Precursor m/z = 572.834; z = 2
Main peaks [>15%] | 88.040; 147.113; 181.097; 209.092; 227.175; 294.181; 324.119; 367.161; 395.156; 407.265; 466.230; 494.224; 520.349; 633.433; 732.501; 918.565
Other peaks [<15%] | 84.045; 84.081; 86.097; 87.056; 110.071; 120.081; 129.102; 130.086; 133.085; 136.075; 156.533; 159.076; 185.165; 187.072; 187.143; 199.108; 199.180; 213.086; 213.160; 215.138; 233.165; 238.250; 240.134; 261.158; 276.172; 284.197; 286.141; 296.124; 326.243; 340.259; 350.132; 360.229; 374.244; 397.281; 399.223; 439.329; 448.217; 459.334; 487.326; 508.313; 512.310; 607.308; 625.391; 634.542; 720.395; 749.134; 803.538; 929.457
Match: EPDAVLLLFK (confidence 99%)
Modifications: none | Chemical formula: C55H89N11O15 | Calculated monoisotopic mass: 1143.6540 Da | Matched intensity: 86% | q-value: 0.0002 | Observed mass: 1143.653 Da | Order not fixed by the main ion series: none
Peak labels: [(84.05, "Imm-E-18"), (84.08, "Imm-K-17"), (86.10, "Imm-L/I"), (88.04, "Imm-D"), (120.08, "Imm-F"), (129.10, "y1-18"), (130.09, "y1-17"), (147.11, "y1"), (159.08, "int(DA-28)"), (185.17, "int(VL-28)"), (187.07, "int(DA)"), (199.11, "a2"), (199.18, "int(LL-28)"), (209.09, "b2-18"), (213.09, "int(PD)"), (213.16, "int(VL)"), (227.18, "int(LL)"), (233.17, "int(LF-28)"), (261.16, "int(LF)"), (276.17, "y2-18"), (284.20, "int(AVL)"), (286.14, "int(DAV)"), (294.18, "y2"), (324.12, "b3-18"), (326.24, "int(VLL)"), (340.26, "int(LLL)"), (374.24, "int(LLF)"), (395.16, "b4-18"), (397.28, "int(AVLL)"), (399.22, "int(DAVL)"), (407.27, "y3"), (439.33, "int(VLLL)"), (487.33, "int(LLLF)"), (494.22, "b5-18"), (508.31, "y9^2"), (520.35, "y4"), (607.31, "b6-18"), (633.43, "y5"), (720.40, "b7-18"), (732.50, "y6"), (803.54, "y7"), (918.57, "y8")]

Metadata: Species sampled: Flavobacterium johnsoniae. Experimental condition: strain: CJ1827 (streptomycin-resistant derivative of ATCC 17061); material: cell lysate; medium: Casitone Yeast Extract (CYE); extract: anti-GFP co-immunoprecipitation after DSSO cross-linking. Protein cleavage by trypsin. The mass spectrometer was Q Exactive Plus. Processing: isotope clusters collapsed and converted to charge 1; other peaks left as measured.